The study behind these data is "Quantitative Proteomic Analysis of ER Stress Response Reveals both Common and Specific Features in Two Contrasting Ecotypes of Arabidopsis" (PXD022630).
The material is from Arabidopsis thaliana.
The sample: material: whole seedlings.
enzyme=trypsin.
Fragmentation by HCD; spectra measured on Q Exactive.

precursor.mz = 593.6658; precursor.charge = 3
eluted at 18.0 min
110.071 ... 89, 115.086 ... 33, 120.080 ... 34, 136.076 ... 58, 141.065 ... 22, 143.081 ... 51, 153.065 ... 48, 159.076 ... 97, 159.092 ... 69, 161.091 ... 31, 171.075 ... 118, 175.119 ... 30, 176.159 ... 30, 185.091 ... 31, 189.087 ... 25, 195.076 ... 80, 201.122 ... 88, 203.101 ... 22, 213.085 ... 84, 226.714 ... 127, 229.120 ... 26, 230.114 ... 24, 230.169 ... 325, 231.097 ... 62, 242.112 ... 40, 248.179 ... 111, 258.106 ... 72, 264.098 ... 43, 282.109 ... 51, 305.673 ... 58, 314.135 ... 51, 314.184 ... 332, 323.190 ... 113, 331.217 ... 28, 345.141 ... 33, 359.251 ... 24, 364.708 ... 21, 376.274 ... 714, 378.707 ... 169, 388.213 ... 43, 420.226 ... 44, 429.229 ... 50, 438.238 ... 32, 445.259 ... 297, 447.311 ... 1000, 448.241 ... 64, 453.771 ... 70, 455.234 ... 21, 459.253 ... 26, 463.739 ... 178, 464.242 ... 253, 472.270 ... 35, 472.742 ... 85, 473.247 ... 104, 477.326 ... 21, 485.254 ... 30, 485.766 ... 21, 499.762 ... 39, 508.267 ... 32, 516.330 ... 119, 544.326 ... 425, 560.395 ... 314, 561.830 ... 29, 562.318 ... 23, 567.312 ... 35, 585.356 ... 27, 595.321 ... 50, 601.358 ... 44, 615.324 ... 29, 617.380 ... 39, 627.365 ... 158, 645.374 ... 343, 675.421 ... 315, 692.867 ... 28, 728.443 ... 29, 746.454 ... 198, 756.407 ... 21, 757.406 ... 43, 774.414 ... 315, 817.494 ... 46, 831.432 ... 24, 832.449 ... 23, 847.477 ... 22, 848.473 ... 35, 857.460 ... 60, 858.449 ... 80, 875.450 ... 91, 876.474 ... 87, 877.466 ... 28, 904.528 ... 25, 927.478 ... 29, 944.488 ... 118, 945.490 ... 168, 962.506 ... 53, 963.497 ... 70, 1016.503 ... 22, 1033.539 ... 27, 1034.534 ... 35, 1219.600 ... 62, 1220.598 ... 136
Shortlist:
1) [+229.1629]-TNVTETSAADLAK[+229.1629]: confident, 99%
Mods: a TMT 6/10/11-plex tag on the N-terminus and a TMT 6/10/11-plex tag on K13
Theoretical neutral mass: 1777.9827 Da
Ion assignments:
mz,ion
115.086,internal-AA-CO
141.065,internal-SA-H2O
143.081,internal-AA
159.076,internal-SA
161.091,internal-TS-CO
171.075,internal-TS-H2O
189.087,internal-TS
201.122,internal-VT
203.101,internal-TE-CO
213.085,internal-TE-H2O
229.120,internal-DL
230.114,internal-SAA
230.169,tag ion
231.097,internal-TE
258.106,internal-AAD
331.217,b1
345.141,internal-SAAD
359.251,y1-NH3
376.274,y1
445.259,b2
447.311,y2
516.330,a3
544.326,b3
560.395,y3
617.380,a4
627.365,b4-H2O
645.374,b4
675.421,y4
728.443,y5-H2O
746.454,y5
756.407,b5-H2O
774.414,b5
817.494,y6
857.460,b6-H2O
904.528,y7
944.488,b7-H2O
962.506,b7
1016.503,b8-NH3
1033.539,b8
1034.534,b8 isotope
1219.600,b10